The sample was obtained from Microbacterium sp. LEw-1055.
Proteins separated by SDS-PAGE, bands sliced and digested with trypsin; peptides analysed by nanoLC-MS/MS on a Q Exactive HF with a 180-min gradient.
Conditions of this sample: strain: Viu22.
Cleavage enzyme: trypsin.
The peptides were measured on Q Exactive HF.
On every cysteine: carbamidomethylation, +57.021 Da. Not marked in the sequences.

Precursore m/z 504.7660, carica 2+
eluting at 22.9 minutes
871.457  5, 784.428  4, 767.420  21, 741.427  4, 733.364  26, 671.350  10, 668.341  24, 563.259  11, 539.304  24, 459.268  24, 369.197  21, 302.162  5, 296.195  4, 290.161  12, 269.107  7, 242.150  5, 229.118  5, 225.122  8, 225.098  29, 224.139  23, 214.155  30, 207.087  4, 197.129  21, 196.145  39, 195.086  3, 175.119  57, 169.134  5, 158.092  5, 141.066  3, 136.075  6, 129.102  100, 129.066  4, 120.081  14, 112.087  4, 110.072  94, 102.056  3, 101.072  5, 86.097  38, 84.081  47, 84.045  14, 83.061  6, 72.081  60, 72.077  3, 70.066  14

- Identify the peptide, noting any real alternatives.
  {"HSLPDGLNR": 0.99}

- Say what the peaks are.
  110.07 = imm. H | 175.12 = y1 | 86.10 = imm. L/I | 225.10 = b2 | 459.27 = y4 | 70.07 = imm. P | 671.35 = y6 | 871.46 = y8 | 158.09 = y1-NH3 | 207.09 = b2-H2O | 784.43 = y7 | 112.09 = imm. R-NH3

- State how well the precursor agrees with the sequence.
  The expected m/z is 504.7647, making the error +2.6 ppm.

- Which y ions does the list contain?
  y1, y4, y6, y7 and y8.